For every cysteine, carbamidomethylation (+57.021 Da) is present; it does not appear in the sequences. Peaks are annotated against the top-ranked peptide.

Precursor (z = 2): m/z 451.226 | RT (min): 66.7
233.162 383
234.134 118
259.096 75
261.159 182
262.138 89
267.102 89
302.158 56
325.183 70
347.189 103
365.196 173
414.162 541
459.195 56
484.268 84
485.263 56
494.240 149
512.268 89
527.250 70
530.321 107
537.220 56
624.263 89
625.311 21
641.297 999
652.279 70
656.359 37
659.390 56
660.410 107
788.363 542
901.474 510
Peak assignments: 414.16 y3 +HEE, 527.25 y4 +I, 641.30 y5 +N, 788.36 y6 +F, 261.16 b2 +LF, 259.10 y2-H2O, 624.26 y5-NH3, 233.16 a2, 365.20 int(NIH), 494.24 int(NIHE), 512.27 int(FNIH)
Suggested sequence: LFNIHEE
Conf.: 98%
Mods: none | Calculated monoisotopic mass: 900.4341 Da | Bond coverage: 4 of 6 | Source protein: Apoptosis-inducing factor 1, mitochondrial (aifm1.L, A0A1L8F6P6) | Protein positions: 631-637 | Protein's organism: Xenopus laevis

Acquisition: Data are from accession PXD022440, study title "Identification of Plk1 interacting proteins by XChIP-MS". Organism: Xenopus laevis. Recorded for this sample: material: chromatin immunoprecipitate from sperm nuclei replicated in egg extract; extract: formaldehyde cross-linked chromatin immunoprecipitation, in-gel tryptic digest. The enzyme used for digestion was trypsin. Instrument for these spectra: TripleTOF 4600.